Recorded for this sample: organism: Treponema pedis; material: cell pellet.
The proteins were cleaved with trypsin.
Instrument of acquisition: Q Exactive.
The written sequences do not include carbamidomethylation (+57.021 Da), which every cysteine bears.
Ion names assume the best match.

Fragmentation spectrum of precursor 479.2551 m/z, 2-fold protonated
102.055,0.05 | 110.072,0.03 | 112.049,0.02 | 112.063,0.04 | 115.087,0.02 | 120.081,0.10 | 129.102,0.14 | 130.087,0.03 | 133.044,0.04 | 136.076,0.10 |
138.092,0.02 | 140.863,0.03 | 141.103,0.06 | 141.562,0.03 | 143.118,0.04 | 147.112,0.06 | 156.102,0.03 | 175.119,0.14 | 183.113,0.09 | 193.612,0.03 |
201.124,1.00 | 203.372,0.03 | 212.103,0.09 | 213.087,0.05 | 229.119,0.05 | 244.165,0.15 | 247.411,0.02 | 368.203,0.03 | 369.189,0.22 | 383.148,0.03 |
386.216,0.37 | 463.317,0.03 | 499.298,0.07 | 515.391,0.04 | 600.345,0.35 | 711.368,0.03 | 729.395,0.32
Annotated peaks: 175.119 (y1 +R), 386.216 (y3 +PN), 499.298 (y4 +I), 600.345 (y5 +T), 729.395 (y6 +E), 229.119 (b2 +DL), 368.203 (y3-H2O), 369.189 (y3-NH3), 201.124 (a2), 212.103 (internal PN), 102.055 (immonium E)
ID: DLETIPNR
Assignment confidence: firm, 99%
Could also be: none in contention
PTMs: none
Molecular formula: C40H68N12O15
Theoretical neutral mass: 956.4927 Da
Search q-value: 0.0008
Source protein: NHL repeat-containing protein (TPE_1926, S5ZVR2)
Protein positions: 530-537
Residues whose order the peaks leave open: D1-L2, P6-N7